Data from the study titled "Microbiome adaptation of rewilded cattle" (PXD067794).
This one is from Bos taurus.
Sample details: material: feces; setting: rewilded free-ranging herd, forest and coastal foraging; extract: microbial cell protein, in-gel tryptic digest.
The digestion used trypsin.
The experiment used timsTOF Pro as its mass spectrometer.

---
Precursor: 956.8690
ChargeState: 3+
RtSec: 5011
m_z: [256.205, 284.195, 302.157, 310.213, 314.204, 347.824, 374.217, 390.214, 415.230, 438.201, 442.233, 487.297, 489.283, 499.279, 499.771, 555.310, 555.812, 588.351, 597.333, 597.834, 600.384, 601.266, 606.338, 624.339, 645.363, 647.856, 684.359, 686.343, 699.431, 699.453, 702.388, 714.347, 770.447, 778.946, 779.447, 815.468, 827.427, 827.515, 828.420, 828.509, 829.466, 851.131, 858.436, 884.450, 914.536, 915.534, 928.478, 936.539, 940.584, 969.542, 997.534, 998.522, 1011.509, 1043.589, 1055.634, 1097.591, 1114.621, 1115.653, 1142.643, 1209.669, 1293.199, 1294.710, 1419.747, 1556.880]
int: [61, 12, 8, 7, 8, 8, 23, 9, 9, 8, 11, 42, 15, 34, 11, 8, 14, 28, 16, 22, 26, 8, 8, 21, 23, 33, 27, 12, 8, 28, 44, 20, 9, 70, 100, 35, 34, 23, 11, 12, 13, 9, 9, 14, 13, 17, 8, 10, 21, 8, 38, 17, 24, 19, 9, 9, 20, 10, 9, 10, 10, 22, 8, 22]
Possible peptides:
1. (+57.02)-IIPENPYILTTPGFLSDIQVIIQAR (confidence 65%)
2. something else (confidence 35%)
Precursor neutral mass: 2867.585 Da
Ion assignments:
256.205 a2
284.195 b2
374.217 y3
438.201 int. PENP
487.297 y4
600.384 y5
601.266 int. PENPY
624.339 b5
699.453 y6
714.347 int. PENPYI
778.946 y14^2
779.447 y14^2+i
827.515 y7
829.466 y15^2
884.450 b7
936.539 y17^2
940.584 y8
969.542 a8
997.534 b8
1055.634 y9
1114.621 y20-NH3^2
1142.643 y10
1293.199 y23^2
1294.710 b11-H2O
1556.880 y14